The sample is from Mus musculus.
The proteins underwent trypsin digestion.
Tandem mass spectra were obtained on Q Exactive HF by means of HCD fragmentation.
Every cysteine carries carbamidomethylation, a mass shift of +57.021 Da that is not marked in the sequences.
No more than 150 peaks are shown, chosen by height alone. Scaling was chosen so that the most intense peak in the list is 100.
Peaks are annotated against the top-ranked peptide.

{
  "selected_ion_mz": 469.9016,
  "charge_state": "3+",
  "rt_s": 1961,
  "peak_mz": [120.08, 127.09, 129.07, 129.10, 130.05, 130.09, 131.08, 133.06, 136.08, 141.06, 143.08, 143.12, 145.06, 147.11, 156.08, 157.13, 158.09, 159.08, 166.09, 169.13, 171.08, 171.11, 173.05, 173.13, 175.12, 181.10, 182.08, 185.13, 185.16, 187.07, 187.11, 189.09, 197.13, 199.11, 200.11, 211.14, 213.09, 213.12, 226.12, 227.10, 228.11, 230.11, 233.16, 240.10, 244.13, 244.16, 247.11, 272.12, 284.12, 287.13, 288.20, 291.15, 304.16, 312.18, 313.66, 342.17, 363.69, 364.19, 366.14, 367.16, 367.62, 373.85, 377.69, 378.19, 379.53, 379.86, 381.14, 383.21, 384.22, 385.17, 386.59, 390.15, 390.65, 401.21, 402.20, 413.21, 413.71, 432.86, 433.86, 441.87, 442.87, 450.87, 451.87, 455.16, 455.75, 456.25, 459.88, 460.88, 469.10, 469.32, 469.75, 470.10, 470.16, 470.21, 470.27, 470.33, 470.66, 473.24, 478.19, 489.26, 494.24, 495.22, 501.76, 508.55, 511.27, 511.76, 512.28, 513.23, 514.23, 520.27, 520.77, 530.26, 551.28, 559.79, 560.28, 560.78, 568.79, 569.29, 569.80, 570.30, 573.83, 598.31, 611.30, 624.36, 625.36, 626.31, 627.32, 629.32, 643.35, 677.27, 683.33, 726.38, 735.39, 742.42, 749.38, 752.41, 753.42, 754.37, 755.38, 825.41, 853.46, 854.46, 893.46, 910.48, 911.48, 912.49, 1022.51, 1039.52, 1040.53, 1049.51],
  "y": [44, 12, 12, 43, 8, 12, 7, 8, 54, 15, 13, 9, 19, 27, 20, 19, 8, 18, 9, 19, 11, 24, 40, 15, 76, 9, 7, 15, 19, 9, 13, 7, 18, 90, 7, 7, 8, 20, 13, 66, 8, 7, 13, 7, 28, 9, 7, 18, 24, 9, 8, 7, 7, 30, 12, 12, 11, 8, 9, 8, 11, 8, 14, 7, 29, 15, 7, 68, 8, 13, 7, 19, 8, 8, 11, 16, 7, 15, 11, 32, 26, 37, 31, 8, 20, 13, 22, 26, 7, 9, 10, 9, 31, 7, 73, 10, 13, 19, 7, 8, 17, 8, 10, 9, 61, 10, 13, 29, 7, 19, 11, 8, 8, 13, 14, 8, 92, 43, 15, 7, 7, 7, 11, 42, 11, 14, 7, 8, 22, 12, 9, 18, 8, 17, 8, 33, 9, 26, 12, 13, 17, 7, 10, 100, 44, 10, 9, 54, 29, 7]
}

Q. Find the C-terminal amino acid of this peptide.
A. The residue is arginine (R).

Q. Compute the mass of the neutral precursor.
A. Applying (m/z − 1.00728) × 3 yields 1406.683 Da.

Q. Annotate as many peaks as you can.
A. y1 +R = 175.12, y2 +H = 312.18, y3 +A = 383.21, y4 +Q = 511.27, y5 +L = 624.36, y6 +Q = 752.41, y7 +T = 853.46, y8 +G = 910.48, y8²⁺ = 455.75, y9 +E = 1039.52, y9²⁺ = 520.27, y10²⁺ +P = 568.79, y10³⁺ = 379.53, b2 +DG = 173.05, b3 +V = 272.12, y1-NH3 = 158.09, y4-NH3 = 494.24, y6-NH3 = 735.39, y8-NH3 = 893.46, y10-H2O²⁺ = 559.79, y10-NH3²⁺ = 560.28, a2 = 145.06, a3 = 244.13, int. PEG = 284.12, int. GTQ = 287.13, int. PEGT = 385.17, int. PEGTQ = 513.23, int. PEGTQL = 626.31, y10³⁺ 13C = 379.86, y3 13C = 384.22, y8²⁺ 13C = 456.25, y4 13C = 512.28, int. PEGTQ 13C = 514.23, y9²⁺ 13C = 520.77, y10-NH3²⁺ 13C = 560.78, y10²⁺ 13C = 569.29, y10²⁺ 13C2 = 569.80, y10²⁺ 13C3 = 570.30, y5 13C = 625.36, int. PEGTQL 13C = 627.32, y6 13C = 753.42, y7 13C = 854.46, y8 13C = 911.48, y8 13C2 = 912.49, y9 13C = 1040.53

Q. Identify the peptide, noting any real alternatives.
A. DGVPEGTQLQAHR (firm, 99%)